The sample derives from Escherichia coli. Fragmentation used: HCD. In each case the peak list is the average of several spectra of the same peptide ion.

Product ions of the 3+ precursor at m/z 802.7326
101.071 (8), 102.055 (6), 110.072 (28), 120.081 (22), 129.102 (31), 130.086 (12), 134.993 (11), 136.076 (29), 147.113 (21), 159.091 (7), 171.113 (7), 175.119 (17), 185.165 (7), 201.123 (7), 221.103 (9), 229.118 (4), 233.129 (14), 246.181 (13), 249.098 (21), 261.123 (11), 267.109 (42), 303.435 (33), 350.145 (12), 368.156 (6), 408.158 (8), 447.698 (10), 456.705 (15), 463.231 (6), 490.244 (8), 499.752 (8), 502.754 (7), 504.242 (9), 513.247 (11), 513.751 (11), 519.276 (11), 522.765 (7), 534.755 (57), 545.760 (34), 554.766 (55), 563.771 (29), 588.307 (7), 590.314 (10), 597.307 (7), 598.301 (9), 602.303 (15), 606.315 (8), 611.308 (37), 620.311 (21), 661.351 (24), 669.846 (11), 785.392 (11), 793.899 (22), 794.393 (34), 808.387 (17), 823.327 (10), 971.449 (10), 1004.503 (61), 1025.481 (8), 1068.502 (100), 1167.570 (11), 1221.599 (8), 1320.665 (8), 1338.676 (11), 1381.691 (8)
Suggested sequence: EHTLFM[Oxidation]HLTLVPYM[Oxidation]AASGEVK 0.99
Modified residues: oxidation on M6 and oxidation on M14; Monoisotopic mass: 2405.1759 Da; Protein's organism: Escherichia coli
Marked peaks:
147.113,y1
246.181,y2
519.276,y5
590.314,y6
661.351,y7
808.387,y8
971.449,y9
1068.502,y10
534.755,y10(2+)
1167.570,y11
1381.691,y13
267.109,b2
368.156,b3
456.705,b7(2+)
1025.481,b8
513.247,b8(2+)
563.771,b9(2+)
620.311,b10(2+)
1338.676,b11
669.846,b11(2+)
129.102,y1-H2O
130.086,y1-NH3
1004.503,y10-CH4SO
502.754,y10-CH4SO(2+)
249.098,b2-H2O
350.145,b3-H2O
463.231,b4-H2O
447.698,b7-H2O(2+)
504.242,b8-H2O(2+)
554.766,b9-H2O(2+)
1221.599,b10-H2O
611.308,b10-H2O(2+)
1320.665,b11-H2O
102.055,a1
201.123,internal EV-CO
229.118,internal EV
233.129,internal PY-CO
261.123,internal PY
408.158,internal PYM[Oxidation]
110.072,Imm-H
120.081,Imm-F
136.076,Imm-Y
513.751,b8(2+) isotope